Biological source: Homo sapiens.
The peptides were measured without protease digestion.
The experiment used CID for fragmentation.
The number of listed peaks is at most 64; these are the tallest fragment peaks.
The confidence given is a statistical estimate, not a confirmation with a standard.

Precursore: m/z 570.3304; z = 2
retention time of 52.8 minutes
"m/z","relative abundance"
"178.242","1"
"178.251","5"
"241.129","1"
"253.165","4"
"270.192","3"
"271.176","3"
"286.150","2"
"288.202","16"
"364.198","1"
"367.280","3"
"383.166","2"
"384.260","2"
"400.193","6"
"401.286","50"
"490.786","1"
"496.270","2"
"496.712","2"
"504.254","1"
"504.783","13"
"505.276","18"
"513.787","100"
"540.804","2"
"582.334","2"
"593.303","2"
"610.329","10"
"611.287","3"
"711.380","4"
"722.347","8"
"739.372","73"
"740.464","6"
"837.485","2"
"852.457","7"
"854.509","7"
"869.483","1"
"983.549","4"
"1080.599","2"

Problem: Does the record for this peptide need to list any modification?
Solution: No modifications to list.

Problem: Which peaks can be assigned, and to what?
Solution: 270.19 (y2-H2O); 271.18 (y2-NH3); 286.15 (b2); 288.20 (y2); 383.17 (b3-NH3); 384.26 (y3-NH3); 400.19 (b3); 401.29 (y3); 496.27 (b8-NH3^2); 504.78 (b8^2); 582.33 (a5); 593.30 (b5-NH3); 610.33 (b5); 711.38 (a6); 722.35 (b6-NH3); 739.37 (b6); 740.46 (y6); 837.49 (y7-NH3); 852.46 (b7); 854.51 (y7); 983.55 (y8)

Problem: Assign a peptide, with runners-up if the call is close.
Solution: RENPLELRL
Match probability: 99%
Could also be: n/a

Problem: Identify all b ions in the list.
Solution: b2, b3, b5, b6, b7 and b8.

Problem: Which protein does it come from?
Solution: Rho GTPase-activating protein 9 (ARHGAP9, Q9BRR9), residues 458 to 466.

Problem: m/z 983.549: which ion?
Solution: m/z: 983.549 | Ion: y8 | Description: the last 8 residues (ENPLELRL), charge 1+